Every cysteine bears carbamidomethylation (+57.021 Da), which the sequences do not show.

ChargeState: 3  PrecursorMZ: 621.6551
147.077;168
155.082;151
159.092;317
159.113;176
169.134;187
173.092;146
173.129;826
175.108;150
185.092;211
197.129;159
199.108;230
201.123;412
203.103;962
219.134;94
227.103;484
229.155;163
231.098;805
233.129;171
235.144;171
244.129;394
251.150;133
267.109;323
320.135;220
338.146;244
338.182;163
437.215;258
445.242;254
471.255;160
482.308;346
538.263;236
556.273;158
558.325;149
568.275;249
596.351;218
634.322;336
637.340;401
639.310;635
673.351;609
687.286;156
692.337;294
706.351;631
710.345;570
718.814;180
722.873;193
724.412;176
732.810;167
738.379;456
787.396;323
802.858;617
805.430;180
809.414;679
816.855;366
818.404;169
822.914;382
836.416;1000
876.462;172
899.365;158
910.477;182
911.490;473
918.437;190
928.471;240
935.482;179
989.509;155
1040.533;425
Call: TTKNLDYVATSIHEAVT 0.99
Mods: none
Chemical formula: C81H131N21O29
Theoretical neutral mass: 1861.9422 Da
Mass error: +0.7 ppm
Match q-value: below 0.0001
From protein: Aspartate aminotransferase, cytoplasmic (Got1, P05201)
Protein positions: 394-410
Precursor neutral mass: 1861.943 Da
Order taken from the database: K3-N4, A9-I12, V16-T17
Assignments: 175.108 -> a2 | 185.092 -> b2-H2O | 201.123 -> y2-H2O | 203.103 -> b2 | 219.134 -> y2 | 320.135 -> internal HEA-H2O | 338.146 -> internal HEA | 338.182 -> internal SIH | 437.215 -> internal HEAV | 445.242 -> b4 | 471.255 -> internal KNLD | 538.263 -> y5-H2O | 556.273 -> y5 | 558.325 -> b5 | 673.351 -> b6 | 722.873 -> b13++ | 738.379 -> y7-H2O | 787.396 -> b14++ | 818.404 -> b7-H2O | 822.914 -> b15++ | 836.416 -> b7 | 928.471 -> y9 | 935.482 -> b8

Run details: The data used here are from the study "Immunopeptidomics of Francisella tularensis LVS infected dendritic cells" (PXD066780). Peptides analyzed as is, no protease digest. Note that the instrument was Q Exactive.